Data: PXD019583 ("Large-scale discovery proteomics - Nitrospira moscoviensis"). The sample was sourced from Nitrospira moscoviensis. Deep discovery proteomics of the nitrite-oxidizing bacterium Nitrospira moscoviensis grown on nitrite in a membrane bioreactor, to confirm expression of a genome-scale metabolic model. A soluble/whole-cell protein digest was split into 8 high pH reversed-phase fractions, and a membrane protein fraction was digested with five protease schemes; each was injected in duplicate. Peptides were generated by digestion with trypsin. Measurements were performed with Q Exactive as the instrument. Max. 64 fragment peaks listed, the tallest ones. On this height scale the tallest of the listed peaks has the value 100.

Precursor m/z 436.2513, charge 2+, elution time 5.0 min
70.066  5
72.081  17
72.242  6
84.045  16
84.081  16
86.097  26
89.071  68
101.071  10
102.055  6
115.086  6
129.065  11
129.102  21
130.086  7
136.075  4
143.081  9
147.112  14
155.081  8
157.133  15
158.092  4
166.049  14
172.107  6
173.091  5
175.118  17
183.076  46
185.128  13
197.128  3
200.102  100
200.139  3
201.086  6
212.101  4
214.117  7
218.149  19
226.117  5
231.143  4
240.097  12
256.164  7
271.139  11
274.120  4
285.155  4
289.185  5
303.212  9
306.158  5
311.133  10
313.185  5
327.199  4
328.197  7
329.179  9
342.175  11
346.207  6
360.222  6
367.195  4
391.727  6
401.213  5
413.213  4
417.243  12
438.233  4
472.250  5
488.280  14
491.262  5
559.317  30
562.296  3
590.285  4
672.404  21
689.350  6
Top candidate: AQIAAAQAK (99%)
Mods: none
Molecular formula: C37H66N12O12
Mass error: -4.9 ppm
Cleavages seen: 7 of 8
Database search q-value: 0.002
Protein's organism: Nitrospira moscoviensis
Order not shown by the fragments: A1-Q2
Matched peaks:
- imm. Q-NH3, 84.05
- imm. K-NH3, 84.08
- imm. L/I, 86.10
- imm. Q, 101.07
- int(AA-CO), 115.09
- y_1-H2O, 129.10
- y_1-NH3, 130.09
- int(AA), 143.08
- y_1, 147.11
- int(IA-CO), 157.13
- a_2, 172.11
- b_2-NH3, 183.08
- int(IA), 185.13
- b_2, 200.10
- y_2-H2O, 200.14
- int(AAA), 214.12
- y_2, 218.15
- int(IAA), 256.16
- int(AAQ), 271.14
- b_3, 313.19
- int(IAAA), 327.20
- y_3-H2O, 328.20
- y_3-NH3, 329.18
- int(AAAQ), 342.18
- y_3, 346.21
- b_4-NH3, 367.20
- y_4, 417.24
- b_5-NH3, 438.23
- y_5, 488.28
- y_6, 559.32
- y_7, 672.40